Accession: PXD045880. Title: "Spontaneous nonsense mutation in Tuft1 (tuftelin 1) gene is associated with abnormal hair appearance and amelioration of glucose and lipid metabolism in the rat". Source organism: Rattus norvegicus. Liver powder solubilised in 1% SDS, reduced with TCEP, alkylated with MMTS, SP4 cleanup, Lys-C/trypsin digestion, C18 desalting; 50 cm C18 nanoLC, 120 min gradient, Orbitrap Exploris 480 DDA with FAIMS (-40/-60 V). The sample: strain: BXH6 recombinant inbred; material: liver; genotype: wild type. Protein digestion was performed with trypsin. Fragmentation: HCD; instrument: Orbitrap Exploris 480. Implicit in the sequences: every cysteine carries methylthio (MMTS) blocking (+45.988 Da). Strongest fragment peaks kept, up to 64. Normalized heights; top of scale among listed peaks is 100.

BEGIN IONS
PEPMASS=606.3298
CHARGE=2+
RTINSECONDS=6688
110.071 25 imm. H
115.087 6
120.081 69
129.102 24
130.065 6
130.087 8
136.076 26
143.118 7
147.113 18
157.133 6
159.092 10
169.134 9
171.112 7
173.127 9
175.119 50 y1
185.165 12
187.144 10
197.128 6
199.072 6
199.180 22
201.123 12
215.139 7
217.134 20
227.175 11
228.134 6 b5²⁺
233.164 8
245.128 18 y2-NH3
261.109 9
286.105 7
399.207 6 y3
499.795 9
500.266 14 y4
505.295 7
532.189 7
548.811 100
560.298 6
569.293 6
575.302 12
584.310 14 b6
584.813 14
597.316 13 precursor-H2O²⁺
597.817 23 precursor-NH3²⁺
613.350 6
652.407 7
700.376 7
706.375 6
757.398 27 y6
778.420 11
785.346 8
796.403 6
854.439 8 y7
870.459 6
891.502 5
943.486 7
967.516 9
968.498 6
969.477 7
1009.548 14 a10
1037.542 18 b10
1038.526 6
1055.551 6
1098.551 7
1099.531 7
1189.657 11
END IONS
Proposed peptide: KASAPEKTHSR
How sure: 75%
Other contenders: something unlisted, probability 25%
Observed mass: 1210.645 Da